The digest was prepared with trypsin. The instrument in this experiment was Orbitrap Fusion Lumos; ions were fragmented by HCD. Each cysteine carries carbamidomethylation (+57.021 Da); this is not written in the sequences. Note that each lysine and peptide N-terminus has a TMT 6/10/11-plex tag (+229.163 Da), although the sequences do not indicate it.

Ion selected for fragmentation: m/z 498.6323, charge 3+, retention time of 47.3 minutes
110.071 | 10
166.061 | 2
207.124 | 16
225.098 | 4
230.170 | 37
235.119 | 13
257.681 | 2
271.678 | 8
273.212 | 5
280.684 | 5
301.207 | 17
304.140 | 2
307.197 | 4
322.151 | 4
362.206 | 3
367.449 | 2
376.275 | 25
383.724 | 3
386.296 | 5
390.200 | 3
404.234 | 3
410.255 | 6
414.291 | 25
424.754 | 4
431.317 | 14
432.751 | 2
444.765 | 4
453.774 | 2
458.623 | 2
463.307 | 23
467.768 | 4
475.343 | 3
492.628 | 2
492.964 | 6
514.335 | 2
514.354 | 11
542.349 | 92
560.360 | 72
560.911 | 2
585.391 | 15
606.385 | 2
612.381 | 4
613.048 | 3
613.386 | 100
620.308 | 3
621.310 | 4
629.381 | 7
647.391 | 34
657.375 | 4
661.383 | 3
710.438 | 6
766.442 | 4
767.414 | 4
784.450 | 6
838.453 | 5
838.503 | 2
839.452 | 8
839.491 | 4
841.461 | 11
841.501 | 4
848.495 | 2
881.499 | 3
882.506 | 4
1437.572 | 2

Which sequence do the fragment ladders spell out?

A neutral mass of 1492.875 Da follows from the precursor at m/z 498.6323 with charge 3+.

y ions in order from the C-terminus, measured from water plus a proton (19.018):
y1 376.275: +357.257 = K(+229.16)
y2 463.307: +87.032 = S
y3 560.360: +97.053 = P
y4 647.391: +87.031 = S
y5 784.450: +137.059 = H
y6 881.499: +97.049 = P
End of the y ladder to MH+: 612.38 = residues not identified by this step

b ladder as read from the N-terminus, with a proton (1.007) as the base:
b1 301.207: +300.200 = A with the terminal +229.16
b2 414.291: +113.084 = L/I
b3 542.349: +128.058 = Q
b4 613.386: +71.037 = A
b5 710.438: +97.052 = P

The peptide ALQAPHSPSK is the match, with a theoretical mass of 1492.877 Da. These steps cannot tell L from I.

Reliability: 0.99
Ion assignments:
  110.07 imm. H
  207.12 internal PH-CO
  225.10 internal HS
  230.17 intact tag
  235.12 internal PH
  271.68 y3-H2O++
  273.21 a1
  280.68 y3++
  301.21 b1
  304.14 internal PHS-H2O
  322.15 internal PHS
  376.28 y1
  383.72 y5-H2O++
  386.30 a2
  414.29 b2
  463.31 y2
  467.77 b7++
  492.63 parent-H2O+++
  514.35 a3
  542.35 b3
  560.36 y3
  585.39 a4
  613.39 b4
  629.38 y4-H2O
  647.39 y4
  710.44 b5
  766.44 y5-H2O
  784.45 y5
  881.50 y6